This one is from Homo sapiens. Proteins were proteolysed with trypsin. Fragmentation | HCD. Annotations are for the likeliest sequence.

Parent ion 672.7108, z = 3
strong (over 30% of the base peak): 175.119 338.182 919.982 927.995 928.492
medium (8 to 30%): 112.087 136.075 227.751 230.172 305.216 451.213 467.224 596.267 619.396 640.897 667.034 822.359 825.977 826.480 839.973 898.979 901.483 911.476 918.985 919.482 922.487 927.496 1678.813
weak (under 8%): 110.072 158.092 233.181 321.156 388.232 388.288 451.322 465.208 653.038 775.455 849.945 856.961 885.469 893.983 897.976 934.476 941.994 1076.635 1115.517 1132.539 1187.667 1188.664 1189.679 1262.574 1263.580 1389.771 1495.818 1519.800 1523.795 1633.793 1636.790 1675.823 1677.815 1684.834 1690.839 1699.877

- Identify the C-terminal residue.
  Arginine (R).

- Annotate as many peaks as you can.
  y1 (175.119), y2 (338.182), y3 (467.224), y4 (596.267), y6 (822.359), y9 (1132.539), b8^2+ (775.455), b9^2+ (839.973), y1-17 (158.092), y2-17 (321.156), y9-17 (1115.517), y10-17 (1262.574), precursor-17^3+ (667.034), imm(R-17) (112.087), imm(Y) (136.075), whole tag (305.216), y10-17 iso1 (1263.580)

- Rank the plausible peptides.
  (tmtpro)-K(tmtpro)FPGRPEEEYR, probability 99%

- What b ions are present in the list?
  b8 and b9.